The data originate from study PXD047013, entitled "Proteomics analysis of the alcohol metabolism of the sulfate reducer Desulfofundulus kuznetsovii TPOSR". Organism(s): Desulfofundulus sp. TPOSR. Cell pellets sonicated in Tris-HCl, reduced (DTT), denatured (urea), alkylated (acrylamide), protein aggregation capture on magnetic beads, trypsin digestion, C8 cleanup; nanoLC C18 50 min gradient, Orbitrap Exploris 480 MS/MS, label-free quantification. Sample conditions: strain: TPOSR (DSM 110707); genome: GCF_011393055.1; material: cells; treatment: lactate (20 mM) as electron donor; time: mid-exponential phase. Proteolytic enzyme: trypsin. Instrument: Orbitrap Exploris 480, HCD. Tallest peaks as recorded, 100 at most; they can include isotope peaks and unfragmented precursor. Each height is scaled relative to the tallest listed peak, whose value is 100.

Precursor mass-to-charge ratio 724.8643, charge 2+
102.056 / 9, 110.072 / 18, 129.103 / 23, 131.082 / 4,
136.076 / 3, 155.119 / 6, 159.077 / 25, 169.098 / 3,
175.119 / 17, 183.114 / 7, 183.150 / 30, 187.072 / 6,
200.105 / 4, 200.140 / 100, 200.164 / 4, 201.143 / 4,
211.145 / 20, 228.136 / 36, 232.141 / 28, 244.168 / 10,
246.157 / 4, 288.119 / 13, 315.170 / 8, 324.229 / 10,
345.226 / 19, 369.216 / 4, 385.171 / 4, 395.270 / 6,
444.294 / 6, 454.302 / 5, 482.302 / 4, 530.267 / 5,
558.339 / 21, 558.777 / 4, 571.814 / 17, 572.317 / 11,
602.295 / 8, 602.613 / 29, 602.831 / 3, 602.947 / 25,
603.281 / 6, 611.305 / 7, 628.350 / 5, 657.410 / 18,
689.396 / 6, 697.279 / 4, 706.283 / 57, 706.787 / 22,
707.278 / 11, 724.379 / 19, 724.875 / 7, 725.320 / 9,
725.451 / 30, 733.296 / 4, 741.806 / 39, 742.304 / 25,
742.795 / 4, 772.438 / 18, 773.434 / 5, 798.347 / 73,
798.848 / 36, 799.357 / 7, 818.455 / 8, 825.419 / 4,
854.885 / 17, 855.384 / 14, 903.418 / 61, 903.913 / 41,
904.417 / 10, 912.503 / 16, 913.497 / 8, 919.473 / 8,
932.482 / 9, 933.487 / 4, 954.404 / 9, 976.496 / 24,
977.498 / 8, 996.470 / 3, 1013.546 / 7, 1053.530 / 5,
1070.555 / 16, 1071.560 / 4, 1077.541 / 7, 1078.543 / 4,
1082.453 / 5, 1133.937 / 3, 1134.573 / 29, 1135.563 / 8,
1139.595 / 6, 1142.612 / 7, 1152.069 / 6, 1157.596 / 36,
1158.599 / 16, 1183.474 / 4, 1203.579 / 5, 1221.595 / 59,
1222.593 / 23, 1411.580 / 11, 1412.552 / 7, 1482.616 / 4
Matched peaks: -
Match: no confident match
Measured neutral mass: 1447.714 Da